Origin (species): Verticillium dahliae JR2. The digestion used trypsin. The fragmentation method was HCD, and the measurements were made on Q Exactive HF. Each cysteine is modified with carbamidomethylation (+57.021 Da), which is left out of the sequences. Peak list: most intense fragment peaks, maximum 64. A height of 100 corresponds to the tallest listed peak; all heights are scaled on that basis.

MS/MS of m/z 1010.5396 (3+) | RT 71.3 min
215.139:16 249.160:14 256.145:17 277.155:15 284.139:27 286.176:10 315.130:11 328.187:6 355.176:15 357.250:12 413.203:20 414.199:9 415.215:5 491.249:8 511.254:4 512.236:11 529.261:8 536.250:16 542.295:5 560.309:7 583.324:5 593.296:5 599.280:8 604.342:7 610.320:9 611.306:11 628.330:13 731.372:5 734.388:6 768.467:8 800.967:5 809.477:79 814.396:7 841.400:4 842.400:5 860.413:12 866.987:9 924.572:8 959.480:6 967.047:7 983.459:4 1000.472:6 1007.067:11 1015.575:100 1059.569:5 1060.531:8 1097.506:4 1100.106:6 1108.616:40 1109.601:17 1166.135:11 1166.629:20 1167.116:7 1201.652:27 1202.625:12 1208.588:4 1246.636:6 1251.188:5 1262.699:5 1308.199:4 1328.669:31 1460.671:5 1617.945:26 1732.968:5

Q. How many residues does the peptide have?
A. 27 residues.

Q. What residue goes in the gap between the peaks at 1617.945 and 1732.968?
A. Between the peaks lies a gap of 115.023, matching aspartate (D), for which the residue mass is 115.027.

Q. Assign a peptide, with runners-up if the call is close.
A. TLAENVADWPSLDPNQQIIRPLSNPIK [firm, 99%]

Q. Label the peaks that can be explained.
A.
  215.139 b2+
  256.145 int(WP-CO)
  284.139 int(WP)
  286.176 b3+
  315.130 int(AEN)
  357.250 y3+
  413.203 int(PSLD)
  414.199 int(AENV)
  415.215 b4+
  511.254 b5-H2O+
  512.236 b5-NH3+
  529.261 b5+
  610.320 b6-H2O+
  611.306 b6-NH3+
  628.330 b6+
  768.467 y7+
  800.967 y14-NH3++
  809.477 y14++
  814.396 b8+
  866.987 y15++
  924.572 y8+
  967.047 y17++
  983.459 b9-NH3+
  1000.472 b9+
  1007.067 y18-NH3++
  1015.575 y18++
  1100.106 y19-NH3++
  1108.616 y19++
  1166.135 y20++
  1166.629 y20++ iso1
  1201.652 y21++
  1251.188 y22++
  1308.199 y23++
  1328.669 b24-NH3++
  1617.945 y14+
  1732.968 y15+

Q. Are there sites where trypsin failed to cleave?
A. No, none.

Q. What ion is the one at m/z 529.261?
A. m/z 529.261 is b5+: the first 5 residues (TLAEN), charge 1+.

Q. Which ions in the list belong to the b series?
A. b2, b3, b4, b5, b6, b8 and b9.

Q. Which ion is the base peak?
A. m/z 1015.575 corresponds to y18++, i.e. the last 18 residues (PSLDPNQQIIRPLSNPIK), charge 2+.